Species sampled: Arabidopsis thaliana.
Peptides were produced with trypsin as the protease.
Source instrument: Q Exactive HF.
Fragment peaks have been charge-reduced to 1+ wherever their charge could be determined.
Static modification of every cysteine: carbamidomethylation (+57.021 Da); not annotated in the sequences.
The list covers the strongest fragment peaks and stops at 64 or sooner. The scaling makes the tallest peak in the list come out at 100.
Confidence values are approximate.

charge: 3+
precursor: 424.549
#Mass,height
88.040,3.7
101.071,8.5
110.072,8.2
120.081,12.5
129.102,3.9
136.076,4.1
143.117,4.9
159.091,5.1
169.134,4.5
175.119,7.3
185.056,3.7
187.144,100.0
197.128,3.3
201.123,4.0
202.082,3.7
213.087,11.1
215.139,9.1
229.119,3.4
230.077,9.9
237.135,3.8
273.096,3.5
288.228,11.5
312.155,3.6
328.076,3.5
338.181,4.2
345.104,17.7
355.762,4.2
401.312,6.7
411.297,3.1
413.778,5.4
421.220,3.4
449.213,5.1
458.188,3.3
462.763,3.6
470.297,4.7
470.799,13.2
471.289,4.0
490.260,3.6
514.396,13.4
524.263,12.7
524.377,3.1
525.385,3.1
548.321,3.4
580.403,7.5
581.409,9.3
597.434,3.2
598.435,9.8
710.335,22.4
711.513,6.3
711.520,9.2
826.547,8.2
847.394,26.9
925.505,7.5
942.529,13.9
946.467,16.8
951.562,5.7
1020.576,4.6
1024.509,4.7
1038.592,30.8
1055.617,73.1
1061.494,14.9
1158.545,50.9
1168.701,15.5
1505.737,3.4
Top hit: LPDVHWWYR (prob. 99%)
Molecular formula: C63H82N16O13
Share of listed intensity explained: 27%
Cleavages seen: 8 of 8
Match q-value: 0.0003
Observed mass: 1270.625 Da
Assignments:
175.119  y1
338.181  y2
524.263  y3
710.335  y4
847.394  y5
946.467  y6
1061.494  y7
1158.545  y8
312.155  internal-PDV
449.213  internal-PDVH
88.040  imm D
110.072  imm H
136.076  imm Y
159.091  imm W